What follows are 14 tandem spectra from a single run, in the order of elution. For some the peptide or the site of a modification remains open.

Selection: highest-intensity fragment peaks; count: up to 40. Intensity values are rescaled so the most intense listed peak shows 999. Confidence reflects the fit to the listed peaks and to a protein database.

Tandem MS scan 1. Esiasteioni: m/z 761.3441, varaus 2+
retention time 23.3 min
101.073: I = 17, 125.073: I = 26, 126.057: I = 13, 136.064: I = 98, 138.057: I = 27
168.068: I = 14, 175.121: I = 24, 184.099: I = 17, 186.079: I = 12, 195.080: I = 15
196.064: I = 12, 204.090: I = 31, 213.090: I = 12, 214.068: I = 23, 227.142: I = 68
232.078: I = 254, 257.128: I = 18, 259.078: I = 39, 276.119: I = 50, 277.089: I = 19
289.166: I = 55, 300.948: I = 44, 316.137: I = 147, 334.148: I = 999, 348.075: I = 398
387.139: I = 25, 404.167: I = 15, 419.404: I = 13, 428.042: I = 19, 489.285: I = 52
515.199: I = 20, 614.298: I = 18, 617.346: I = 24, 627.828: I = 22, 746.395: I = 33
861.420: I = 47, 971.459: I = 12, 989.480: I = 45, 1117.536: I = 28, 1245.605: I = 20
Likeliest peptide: EM(+15.99)QQQDEQSINR
Confidence in the match: 99%
Fragment assignments: immonium Q at 101.073, y1 at 175.121, b2-CH4SO at 213.090, b2-H2O at 259.078, b2 at 277.089, y2 at 289.166, b3-H2O at 387.139, y4 at 489.285, b4-H2O at 515.199, y10-H2O^2 at 614.298, y5 at 617.346, y6 at 746.395, y7 at 861.420, y8 at 989.480, y9 at 1117.536, y10 at 1245.605

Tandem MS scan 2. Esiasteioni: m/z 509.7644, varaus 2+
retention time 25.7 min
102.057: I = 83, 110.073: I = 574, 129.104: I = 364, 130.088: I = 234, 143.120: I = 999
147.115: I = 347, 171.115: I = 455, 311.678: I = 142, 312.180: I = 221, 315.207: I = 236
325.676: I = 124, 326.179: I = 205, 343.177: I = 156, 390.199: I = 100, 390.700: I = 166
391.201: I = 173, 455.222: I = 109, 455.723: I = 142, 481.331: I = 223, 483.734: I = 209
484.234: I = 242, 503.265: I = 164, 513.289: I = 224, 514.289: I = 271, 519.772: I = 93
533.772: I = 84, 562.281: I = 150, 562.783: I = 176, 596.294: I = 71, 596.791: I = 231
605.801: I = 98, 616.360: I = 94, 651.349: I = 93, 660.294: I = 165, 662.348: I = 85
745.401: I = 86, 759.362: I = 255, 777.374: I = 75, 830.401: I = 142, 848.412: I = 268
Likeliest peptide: AVADSKEEVA
Confidence in the match: 90%
Fragment assignments: immonium E at 102.057, a2 at 143.120, b2 at 171.115, y6 at 662.348, y7-H2O at 759.362, y7 at 777.374, b8 at 830.401, y8 at 848.412

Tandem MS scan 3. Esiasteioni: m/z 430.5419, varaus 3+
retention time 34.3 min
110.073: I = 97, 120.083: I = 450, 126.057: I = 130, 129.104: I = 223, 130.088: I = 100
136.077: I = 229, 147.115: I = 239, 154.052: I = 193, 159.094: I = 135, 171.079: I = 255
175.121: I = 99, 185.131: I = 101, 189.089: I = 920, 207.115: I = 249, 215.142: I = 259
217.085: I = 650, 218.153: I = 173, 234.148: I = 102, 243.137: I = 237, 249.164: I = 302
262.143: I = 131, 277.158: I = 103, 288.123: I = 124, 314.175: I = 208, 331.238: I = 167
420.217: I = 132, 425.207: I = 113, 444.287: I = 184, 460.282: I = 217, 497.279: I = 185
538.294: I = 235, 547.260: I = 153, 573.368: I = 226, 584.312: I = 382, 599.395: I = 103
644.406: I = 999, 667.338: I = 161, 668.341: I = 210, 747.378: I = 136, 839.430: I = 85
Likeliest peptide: FSTDPSWNAHK
Confidence in the match: 60%
Alternative assignments: another sequence or form, 40%
Fragment assignments: immonium H at 110.073, immonium F at 120.083, y1-NH3 at 130.088, y1 at 147.115, immonium W at 159.094, a2 at 207.115, y7^2 at 420.217, y7 at 839.430

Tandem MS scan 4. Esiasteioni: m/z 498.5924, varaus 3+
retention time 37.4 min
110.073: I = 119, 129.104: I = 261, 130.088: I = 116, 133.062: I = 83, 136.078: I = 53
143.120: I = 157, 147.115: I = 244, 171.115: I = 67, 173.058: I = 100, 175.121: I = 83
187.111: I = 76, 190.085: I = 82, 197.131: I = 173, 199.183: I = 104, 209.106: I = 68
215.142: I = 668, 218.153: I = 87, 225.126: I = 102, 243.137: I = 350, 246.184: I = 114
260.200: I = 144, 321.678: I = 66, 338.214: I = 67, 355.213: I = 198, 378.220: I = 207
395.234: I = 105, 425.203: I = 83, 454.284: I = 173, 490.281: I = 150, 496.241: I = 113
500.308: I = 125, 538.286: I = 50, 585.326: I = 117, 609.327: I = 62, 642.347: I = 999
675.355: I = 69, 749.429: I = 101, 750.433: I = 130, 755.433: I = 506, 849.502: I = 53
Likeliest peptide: GILMVTHDHDDIK
Confidence in the match: 90%
Fragment assignments: immonium H at 110.073, y1-NH3 at 130.088, a2 at 143.120, y1 at 147.115, b2 at 171.115, y2 at 260.200

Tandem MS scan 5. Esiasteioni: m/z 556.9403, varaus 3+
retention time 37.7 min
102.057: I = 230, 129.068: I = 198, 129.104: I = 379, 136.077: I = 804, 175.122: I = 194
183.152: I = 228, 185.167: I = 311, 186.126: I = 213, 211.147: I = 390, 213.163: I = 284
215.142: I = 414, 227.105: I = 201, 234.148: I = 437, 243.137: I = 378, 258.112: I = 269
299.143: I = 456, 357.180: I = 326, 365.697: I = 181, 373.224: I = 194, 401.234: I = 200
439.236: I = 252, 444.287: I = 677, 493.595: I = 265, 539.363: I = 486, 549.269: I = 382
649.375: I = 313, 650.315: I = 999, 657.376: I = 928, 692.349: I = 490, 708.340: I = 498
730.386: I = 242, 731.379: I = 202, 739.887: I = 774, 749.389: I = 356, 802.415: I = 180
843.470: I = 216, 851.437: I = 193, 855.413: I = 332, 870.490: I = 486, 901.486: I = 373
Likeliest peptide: SKFDNPEDSPIYTR
Confidence in the match: 90%
Fragment assignments: immonium Y at 136.077, y1 at 175.122, y3 at 439.236, y5 at 649.375, y7 at 851.437

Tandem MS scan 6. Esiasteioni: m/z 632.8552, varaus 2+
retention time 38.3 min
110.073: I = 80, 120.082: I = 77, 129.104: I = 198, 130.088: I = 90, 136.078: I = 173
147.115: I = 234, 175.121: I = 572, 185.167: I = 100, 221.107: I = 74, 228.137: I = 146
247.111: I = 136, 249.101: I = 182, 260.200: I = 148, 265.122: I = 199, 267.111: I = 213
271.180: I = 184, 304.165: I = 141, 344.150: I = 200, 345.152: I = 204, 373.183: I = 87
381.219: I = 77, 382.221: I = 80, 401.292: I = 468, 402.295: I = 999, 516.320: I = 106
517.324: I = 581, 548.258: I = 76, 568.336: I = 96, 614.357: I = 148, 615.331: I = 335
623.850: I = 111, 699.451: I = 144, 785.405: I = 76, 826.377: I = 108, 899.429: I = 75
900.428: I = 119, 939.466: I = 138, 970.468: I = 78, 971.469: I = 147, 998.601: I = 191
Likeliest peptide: EHGIEPQTIIK
Confidence in the match: 99%
Fragment assignments: immonium H at 110.073, y1-H2O at 129.104, y1-NH3 at 130.088, y1 at 147.115, b2-H2O at 249.101, y2 at 260.200, b2 at 267.111, b5-H2O at 548.258, y10^2 at 568.336, precursor-H2O^2 at 623.850, y6 at 699.451, y9 at 998.601

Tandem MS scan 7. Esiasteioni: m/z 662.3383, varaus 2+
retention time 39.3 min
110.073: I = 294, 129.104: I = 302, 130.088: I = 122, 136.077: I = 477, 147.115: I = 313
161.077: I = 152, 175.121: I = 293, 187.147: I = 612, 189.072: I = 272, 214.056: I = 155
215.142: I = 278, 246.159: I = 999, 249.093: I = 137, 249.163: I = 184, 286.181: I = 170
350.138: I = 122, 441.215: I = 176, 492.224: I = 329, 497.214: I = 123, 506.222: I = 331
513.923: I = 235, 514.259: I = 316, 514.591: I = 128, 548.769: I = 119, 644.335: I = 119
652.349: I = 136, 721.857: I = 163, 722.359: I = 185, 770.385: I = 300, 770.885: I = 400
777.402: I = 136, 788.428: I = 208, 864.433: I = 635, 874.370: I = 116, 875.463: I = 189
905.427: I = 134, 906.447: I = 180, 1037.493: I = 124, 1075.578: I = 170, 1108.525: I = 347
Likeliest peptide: TM(+15.99)STVGEIAEAAK
Confidence in the match: 90%
Fragment assignments: y1-H2O at 129.104, y1-NH3 at 130.088, y1 at 147.115, b2 at 249.093, y8 at 788.428, y11 at 1075.578

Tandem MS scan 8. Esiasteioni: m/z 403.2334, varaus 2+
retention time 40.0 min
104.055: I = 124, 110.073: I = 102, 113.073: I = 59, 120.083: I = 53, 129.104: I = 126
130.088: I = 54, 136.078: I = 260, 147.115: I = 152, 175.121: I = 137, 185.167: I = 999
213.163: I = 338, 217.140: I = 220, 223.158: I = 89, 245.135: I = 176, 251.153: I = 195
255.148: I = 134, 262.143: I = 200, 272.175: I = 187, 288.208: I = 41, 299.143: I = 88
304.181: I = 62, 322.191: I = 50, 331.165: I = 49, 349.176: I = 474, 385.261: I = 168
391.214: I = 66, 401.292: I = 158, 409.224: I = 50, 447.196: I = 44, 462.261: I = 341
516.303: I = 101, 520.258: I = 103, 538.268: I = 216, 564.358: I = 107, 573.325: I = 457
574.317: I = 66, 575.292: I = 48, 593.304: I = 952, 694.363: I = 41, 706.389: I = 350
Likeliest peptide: VLMLSDK
Confidence in the match: 99%
Fragment assignments: immonium M at 104.055, y1-H2O at 129.104, y1-NH3 at 130.088, y1 at 147.115, a2 at 185.167, b2 at 213.163, int LM-CO at 217.140, int LM at 245.135, y2 at 262.143, y3-H2O at 331.165, y3 at 349.176, int MLSD at 447.196, y4 at 462.261, y5-H2O at 575.292, y5 at 593.304, y6 at 706.389
Further peaks fit a co-eluting peptide: HLASEVGMLPR [z=3] - y1 at 175.121, b2 at 251.153, y2 at 272.175, b3 at 322.191, y3 at 385.261, b4 at 409.224, y4 at 516.303, b5 at 538.268, y5 at 573.325, b7 at 694.363

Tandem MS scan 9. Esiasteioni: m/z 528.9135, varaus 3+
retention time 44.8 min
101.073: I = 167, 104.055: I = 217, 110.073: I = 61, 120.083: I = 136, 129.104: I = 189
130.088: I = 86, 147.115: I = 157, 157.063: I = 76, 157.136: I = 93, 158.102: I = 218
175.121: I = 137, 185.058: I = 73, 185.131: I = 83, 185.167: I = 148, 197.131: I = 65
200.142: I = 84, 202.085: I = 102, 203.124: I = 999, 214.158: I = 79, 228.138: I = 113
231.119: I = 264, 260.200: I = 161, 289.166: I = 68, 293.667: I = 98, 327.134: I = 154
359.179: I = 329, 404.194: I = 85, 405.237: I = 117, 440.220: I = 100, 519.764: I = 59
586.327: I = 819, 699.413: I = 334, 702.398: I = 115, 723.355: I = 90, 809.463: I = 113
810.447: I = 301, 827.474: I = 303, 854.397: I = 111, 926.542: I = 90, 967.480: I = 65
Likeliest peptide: SNEDTAIMHFYEK
Confidence in the match: 99%
Fragment assignments: immonium M at 104.055, immonium H at 110.073, immonium F at 120.083, y1-H2O at 129.104, y1-NH3 at 130.088, y1 at 147.115, b2-NH3 at 185.058, b2 at 202.085, y8^2 at 519.764, y5 at 723.355, y6 at 854.397, y7 at 967.480
Further peaks fit a co-eluting peptide: MVQLPNDLK [z=2] - b2 at 231.119, y2 at 260.200, b3 at 359.179, y5 at 586.327, y6 at 699.413, y7 at 827.474, y8 at 926.542

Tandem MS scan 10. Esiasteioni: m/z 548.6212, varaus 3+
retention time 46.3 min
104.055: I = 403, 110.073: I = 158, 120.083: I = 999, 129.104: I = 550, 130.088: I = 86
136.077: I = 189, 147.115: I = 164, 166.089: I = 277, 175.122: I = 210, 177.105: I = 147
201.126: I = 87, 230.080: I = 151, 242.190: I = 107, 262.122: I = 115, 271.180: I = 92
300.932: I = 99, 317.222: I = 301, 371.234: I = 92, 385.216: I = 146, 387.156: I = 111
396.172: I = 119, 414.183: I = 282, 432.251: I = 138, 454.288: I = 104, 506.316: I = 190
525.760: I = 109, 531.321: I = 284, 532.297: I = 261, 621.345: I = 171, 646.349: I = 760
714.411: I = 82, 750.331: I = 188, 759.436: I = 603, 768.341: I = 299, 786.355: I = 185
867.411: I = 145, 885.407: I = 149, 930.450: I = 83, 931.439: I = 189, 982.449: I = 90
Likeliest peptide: EFHPSSTVIDVDGIK
Confidence in the match: 99%
Fragment assignments: immonium H at 110.073, immonium F at 120.083, y1-H2O at 129.104, y1-NH3 at 130.088, y1 at 147.115, int TV at 201.126, y2-H2O at 242.190, y3 at 317.222, int VDGI at 385.216, int DVDG at 387.156, b3-H2O at 396.172, b3 at 414.183, y4 at 432.251, y5 at 531.321, y6 at 646.349, y7 at 759.436, b7-H2O at 768.341, b7 at 786.355, b8-H2O at 867.411

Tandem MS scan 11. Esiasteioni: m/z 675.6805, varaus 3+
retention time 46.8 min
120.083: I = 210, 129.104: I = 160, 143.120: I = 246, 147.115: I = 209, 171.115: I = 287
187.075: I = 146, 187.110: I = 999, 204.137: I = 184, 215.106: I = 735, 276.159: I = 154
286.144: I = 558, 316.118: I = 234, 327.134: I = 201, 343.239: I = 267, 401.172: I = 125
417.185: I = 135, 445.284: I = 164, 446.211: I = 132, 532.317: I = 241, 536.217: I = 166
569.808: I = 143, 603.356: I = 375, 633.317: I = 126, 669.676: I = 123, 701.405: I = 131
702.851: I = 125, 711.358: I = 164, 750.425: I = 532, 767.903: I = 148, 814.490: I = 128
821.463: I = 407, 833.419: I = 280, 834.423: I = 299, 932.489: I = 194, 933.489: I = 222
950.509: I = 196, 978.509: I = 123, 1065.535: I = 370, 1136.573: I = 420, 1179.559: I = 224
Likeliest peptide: QTNFIQDTVVM(+15.99)VNKDEK
Confidence in the match: 90%
Fragment assignments: immonium F at 120.083, y1-H2O at 129.104, y1 at 147.115, y2 at 276.159, b3-NH3 at 327.134, precursor-H2O^3 at 669.676, y12-NH3^2 at 702.851, y12^2 at 711.358, y13^2 at 767.903, y8 at 978.509
Further peaks fit a co-eluting peptide: DVADEAFASGALGK [z=2] - y2 at 204.137, b2 at 215.106, b3 at 286.144, b4 at 401.172, y5 at 445.284, y6 at 532.317, y7 at 603.356, y8 at 750.425, y9 at 821.463, y10 at 950.509, y11 at 1065.535, y12 at 1136.573

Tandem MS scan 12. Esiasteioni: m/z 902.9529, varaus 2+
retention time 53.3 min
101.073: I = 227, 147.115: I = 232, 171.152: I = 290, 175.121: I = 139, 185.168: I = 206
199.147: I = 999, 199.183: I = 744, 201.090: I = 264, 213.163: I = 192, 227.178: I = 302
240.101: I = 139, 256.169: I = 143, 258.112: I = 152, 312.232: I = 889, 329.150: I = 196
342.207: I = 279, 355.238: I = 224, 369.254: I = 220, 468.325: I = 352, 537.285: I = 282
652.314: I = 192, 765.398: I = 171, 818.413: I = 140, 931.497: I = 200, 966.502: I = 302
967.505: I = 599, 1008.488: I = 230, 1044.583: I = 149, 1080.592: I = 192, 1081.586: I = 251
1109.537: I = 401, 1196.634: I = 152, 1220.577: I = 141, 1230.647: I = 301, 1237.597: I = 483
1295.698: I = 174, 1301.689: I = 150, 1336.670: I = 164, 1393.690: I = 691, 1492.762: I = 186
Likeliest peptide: AAMETAGEIINSAELER
Confidence in the match: 90%
Fragment assignments: y1 at 175.121, y7 at 818.413, y8 at 931.497, y9 at 1044.583, y11 at 1230.647, y12 at 1301.689

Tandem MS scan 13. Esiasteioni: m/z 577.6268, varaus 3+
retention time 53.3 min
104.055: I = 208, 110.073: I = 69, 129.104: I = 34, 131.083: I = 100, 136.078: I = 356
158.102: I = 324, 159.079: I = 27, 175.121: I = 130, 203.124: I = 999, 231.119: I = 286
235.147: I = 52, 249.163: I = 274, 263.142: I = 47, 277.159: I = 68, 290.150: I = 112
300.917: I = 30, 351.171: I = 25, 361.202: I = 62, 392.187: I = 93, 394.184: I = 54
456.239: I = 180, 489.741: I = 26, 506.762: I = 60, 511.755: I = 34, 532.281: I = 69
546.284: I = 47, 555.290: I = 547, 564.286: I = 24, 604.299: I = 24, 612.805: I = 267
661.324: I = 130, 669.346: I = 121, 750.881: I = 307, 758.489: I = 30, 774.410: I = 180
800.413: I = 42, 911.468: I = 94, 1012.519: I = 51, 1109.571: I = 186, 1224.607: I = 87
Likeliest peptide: MVYIDPTHLELEDR
Confidence in the match: 99%
Fragment assignments: immonium M at 104.055, immonium H at 110.073, immonium Y at 136.078, y1 at 175.121, a2 at 203.124, b2 at 231.119, int VY-CO at 235.147, int YI-CO at 249.163, int VY at 263.142, int YI at 277.159, y2 at 290.150, int YID at 392.187, b3 at 394.184, y7^2 at 456.239, y8^2 at 506.762, y4 at 532.281, y9-H2O^2 at 546.284, y9^2 at 555.290, y10^2 at 612.805, y5 at 661.324, y11^2 at 669.346, y12^2 at 750.881, y6 at 774.410, y13^2 at 800.413, y7 at 911.468, y8 at 1012.519, y9 at 1109.571, y10 at 1224.607

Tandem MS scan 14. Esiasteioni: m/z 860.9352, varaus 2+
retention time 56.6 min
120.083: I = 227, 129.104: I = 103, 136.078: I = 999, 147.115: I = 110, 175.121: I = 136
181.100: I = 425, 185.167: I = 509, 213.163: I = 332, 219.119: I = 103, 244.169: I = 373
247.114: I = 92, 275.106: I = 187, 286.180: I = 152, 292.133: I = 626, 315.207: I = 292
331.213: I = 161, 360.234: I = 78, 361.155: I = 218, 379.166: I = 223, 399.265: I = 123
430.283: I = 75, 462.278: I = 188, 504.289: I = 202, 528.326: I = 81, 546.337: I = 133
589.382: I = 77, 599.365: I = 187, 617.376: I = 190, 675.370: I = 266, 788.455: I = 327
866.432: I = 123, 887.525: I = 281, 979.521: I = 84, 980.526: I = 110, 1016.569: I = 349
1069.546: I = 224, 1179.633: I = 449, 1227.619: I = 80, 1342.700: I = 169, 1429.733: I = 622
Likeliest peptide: YQSYYEVINMVGVR
Confidence in the match: 99%
Fragment assignments: immonium Y at 136.078, y1 at 175.121, int VI-CO at 185.167, int VI at 213.163, b2-NH3 at 275.106, b2 at 292.133, y3 at 331.213, b3-H2O at 361.155, b3 at 379.166, y4 at 430.283, y6 at 675.370, y7 at 788.455, y8 at 887.525, y9 at 1016.569, y10 at 1179.633, y11 at 1342.700, y12 at 1429.733

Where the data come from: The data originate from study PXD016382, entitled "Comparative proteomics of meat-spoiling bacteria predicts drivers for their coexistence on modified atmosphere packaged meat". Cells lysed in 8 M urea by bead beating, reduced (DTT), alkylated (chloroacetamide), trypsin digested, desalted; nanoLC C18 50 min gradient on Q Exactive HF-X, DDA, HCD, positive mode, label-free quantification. Experimental condition: material: bacterial cells; medium: meat simulation medium; time: exponential growth phase. The digesting enzyme was trypsin. Setup: Q Exactive HF-X, HCD.